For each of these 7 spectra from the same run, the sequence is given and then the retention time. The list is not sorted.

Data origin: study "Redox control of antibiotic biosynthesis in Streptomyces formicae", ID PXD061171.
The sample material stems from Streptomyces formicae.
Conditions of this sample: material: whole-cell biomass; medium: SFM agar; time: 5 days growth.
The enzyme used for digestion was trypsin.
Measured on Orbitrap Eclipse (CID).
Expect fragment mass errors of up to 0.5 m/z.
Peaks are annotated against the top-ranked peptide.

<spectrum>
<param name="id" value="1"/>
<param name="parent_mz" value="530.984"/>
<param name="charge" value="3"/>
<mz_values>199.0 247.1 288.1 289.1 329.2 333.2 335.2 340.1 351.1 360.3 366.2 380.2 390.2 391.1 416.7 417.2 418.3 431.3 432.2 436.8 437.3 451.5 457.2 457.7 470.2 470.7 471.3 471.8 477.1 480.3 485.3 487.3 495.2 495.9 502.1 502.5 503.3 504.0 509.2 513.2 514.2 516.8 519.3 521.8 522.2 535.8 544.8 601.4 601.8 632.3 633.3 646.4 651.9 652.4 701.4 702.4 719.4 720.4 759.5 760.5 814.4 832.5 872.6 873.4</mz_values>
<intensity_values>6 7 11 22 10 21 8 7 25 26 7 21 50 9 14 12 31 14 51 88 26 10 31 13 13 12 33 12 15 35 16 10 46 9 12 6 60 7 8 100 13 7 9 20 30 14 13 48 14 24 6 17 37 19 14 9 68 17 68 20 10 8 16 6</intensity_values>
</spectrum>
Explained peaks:
* 289.1 = y2 +NR
* 390.2 = y3 +T
* 503.3 = y4 +L
* 632.3 = y5 +E
* 719.4 = y6 +S
* 360.3 = y6(2+)
* 832.5 = y7 +I
* 416.7 = y7(2+)
* 418.3 = b1 +(+304.21)-L
* 646.4 = b3 +LD
* 759.5 = b4 +I
* 872.6 = b5 +I
* 436.8 = b5(2+)
* 480.3 = b6(2+) +S
* 544.8 = b7(2+) +E
* 601.4 = b8(2+) +L
* 651.9 = b9(2+) +T
* 485.3 = y4-18
* 701.4 = y6-18
* 471.3 = b6-18(2+)
* 535.8 = b7-18(2+)
* 391.1 = y3 iso1
* 633.3 = y5 iso1
* 720.4 = y6 iso1
* 760.5 = b4 iso1
* 873.4 = b5 iso1
Candidate peptides:
#1 (+304.21)-LLDIISELTNR (99%)
Elution time: 111.4 minutes

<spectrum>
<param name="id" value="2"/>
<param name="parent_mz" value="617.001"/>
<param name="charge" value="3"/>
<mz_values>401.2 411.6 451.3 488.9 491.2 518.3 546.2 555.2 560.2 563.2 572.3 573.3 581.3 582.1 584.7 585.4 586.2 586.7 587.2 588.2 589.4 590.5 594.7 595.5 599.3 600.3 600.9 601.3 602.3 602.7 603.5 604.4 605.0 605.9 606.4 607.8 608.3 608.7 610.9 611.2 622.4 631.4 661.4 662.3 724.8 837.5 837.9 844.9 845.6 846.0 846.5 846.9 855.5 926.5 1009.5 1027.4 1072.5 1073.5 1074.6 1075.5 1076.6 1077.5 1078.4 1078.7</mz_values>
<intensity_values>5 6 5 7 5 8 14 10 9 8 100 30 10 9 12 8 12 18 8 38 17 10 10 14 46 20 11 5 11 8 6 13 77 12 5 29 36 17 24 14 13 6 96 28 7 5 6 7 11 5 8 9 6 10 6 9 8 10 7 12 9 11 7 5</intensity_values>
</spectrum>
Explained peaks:
* 401.2 = y3 +LIR
* 855.5 = y7
* 926.5 = y8 +A
* 1027.4 = y9 +T
* 631.4 = y11(2+) +PH
* 588.2 = b3 +(+304.21)-SPV
* 555.2 = b8(2+)
* 724.8 = b11(2+) +SHD
* 837.9 = b13(2+) +LI
* 1009.5 = y9-18
* 488.9 = b7-18(2+)
* 611.2 = p-18(3+)
* 589.4 = b3 iso1
Candidate peptides:
#1 (+304.21)-SPVPHTADSHDLIR (98%)
Elution time: 48.6 minutes

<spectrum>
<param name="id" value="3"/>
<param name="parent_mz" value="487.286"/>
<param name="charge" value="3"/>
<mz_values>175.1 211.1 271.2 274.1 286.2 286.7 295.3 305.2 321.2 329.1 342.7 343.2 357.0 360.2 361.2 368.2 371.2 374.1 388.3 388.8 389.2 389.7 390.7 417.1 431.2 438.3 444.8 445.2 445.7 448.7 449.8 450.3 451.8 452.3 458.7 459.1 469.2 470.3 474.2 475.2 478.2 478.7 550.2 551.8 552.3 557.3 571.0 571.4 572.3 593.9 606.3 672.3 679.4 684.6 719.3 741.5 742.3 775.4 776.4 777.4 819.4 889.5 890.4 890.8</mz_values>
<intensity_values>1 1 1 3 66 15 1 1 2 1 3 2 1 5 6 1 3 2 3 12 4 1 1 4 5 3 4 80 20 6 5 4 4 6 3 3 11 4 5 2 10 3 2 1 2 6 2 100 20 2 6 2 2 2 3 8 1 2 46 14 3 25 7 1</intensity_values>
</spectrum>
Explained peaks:
* 274.1 = y2 +VR
* 361.2 = y3 +S
* 571.4 = y5 +PL
* 286.2 = y5(2+)
* 342.7 = y6(2+) +L
* 741.5 = y7 +G
* 371.2 = y7(2+)
* 606.3 = b3 +(+304.21)-ADD
* 719.3 = b4 +L
* 776.4 = b5 +G
* 388.8 = b5(2+)
* 889.5 = b6 +L
* 445.2 = b6(2+)
* 593.9 = b9(2+) +PLS
* 572.3 = y5 iso1
* 742.3 = y7 iso1
* 777.4 = b5 iso1
* 890.4 = b6 iso1
Candidate peptides:
#1 (+304.21)-ADDLGLPLSVR (99%)
Elution time: 78.7 minutes

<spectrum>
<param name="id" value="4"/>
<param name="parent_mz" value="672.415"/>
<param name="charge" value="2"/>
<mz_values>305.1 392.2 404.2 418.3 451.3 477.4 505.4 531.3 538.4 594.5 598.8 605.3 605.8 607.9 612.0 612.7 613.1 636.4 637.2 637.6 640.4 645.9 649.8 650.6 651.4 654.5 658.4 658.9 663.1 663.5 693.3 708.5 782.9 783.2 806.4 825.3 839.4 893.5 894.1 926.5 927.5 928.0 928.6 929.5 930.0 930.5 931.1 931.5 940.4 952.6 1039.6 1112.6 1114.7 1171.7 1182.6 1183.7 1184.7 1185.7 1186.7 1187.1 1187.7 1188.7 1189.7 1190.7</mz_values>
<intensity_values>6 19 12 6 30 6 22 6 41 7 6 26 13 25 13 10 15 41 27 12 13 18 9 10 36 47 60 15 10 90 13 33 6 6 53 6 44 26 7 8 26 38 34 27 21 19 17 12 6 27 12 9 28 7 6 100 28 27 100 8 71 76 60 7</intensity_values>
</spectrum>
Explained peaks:
* 451.3 = y1 +K(+304.21)
* 538.4 = y2 +S
* 651.4 = y3 +L
* 708.5 = y4 +G
* 839.4 = y5 +M
* 952.6 = y6 +I
* 392.2 = b1 +(+304.21)-S
* 505.4 = b2 +I
* 636.4 = b3 +M
* 693.3 = b4 +G
* 806.4 = b5 +L
* 893.5 = b6 +S
* 477.4 = a2
* 663.5 = p-18(2+)
Candidate peptides:
#1 (+304.21)-SIMGLSK(+304.21) (99%)
Elution time: 68.1 minutes

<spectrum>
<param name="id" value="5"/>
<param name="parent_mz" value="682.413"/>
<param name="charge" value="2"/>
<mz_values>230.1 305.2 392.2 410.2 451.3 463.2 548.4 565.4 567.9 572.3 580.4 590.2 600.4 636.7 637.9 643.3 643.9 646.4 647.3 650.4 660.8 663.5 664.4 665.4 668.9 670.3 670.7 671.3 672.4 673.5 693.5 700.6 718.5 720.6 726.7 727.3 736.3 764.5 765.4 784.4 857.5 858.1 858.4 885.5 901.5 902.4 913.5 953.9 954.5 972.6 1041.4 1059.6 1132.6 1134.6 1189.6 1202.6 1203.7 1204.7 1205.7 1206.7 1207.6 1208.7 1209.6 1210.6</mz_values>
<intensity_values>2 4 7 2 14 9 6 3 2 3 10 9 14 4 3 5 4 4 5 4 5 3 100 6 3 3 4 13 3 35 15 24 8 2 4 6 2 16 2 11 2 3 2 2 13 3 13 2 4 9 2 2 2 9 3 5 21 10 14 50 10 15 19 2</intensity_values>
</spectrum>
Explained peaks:
* 451.3 = y1 +K(+304.21)
* 580.4 = y2 +E
* 693.5 = y3 +L
* 764.5 = y4 +A
* 901.5 = y5 +H
* 972.6 = y6 +A
* 392.2 = b1 +(+304.21)-S
* 463.2 = b2 +A
* 600.4 = b3 +H
* 671.3 = b4 +A
* 784.4 = b5 +L
* 913.5 = b6 +E
* 954.5 = y6-18
* 572.3 = a3
* 885.5 = a6
* 673.5 = p-18(2+)
* 672.4 = b4 iso1
* 765.4 = y4 iso1
* 902.4 = y5 iso1
Candidate peptides:
#1 (+304.21)-SAHALEK(+304.21) (99%)
Elution time: 43.4 minutes

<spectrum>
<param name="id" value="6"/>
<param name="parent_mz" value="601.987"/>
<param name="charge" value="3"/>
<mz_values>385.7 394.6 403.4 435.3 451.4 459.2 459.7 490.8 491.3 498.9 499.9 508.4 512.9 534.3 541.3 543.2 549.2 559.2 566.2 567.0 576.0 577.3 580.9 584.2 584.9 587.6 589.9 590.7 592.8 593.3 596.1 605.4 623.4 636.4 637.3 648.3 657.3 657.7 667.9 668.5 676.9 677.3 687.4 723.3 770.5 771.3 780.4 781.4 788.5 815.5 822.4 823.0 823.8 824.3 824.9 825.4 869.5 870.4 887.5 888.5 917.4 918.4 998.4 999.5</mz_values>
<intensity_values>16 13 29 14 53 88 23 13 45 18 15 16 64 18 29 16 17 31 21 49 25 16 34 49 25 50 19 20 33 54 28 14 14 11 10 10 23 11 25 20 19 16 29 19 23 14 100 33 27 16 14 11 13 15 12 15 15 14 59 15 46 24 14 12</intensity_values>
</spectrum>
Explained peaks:
* 636.4 = y5
* 723.3 = y6 +S
* 780.4 = y7 +G
* 917.4 = y8 +H
* 459.2 = y8(2+)
* 559.2 = y10(2+) +TV
* 657.3 = y12(2+) +PV
* 491.3 = b2 +(+304.21)-GE
* 687.4 = b4 +PV
* 788.5 = b5 +T
* 887.5 = b6 +V
* 512.9 = b7(2+) +H
* 541.3 = b8(2+) +G
* 815.5 = b13(2+)
* 770.5 = b5-18
* 869.5 = b6-18
* 771.3 = b5-18 iso1
* 781.4 = y7 iso1
* 888.5 = b6 iso1
* 918.4 = y8 iso1
Candidate peptides:
#1 (+304.21)-GEPVTVHGSGWFAR (99%)
Elution time: 63.3 minutes

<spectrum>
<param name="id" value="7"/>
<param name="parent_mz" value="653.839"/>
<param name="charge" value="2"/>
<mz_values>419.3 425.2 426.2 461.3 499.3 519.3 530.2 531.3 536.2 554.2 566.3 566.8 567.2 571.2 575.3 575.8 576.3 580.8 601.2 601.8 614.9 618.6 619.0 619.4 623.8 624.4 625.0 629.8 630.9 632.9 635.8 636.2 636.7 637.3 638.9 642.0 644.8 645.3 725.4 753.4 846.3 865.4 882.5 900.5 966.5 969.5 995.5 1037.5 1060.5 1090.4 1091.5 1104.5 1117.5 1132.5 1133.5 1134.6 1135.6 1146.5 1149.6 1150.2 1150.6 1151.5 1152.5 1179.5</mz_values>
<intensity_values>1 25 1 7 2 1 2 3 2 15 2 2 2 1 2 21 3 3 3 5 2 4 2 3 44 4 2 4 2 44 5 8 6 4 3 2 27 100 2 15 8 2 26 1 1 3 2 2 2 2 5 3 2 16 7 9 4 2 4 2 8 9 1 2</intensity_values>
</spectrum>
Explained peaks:
* 425.2 = y3 +SYR
* 554.2 = y4 +E
* 846.3 = y6 +YE
* 461.3 = b1 +(+304.21)-R
* 624.4 = b2 +Y
* 753.4 = b3 +E
* 882.5 = b4 +E
* 969.5 = b5 +S
* 1132.5 = b6 +Y
* 865.4 = b4-17
* 725.4 = a3
* 644.8 = p-18(2+)
* 426.2 = y3 iso1
* 1133.5 = b6 iso1
Candidate peptides:
#1 (+304.21)-RYEESYR (99%)
Elution time: 34.2 minutes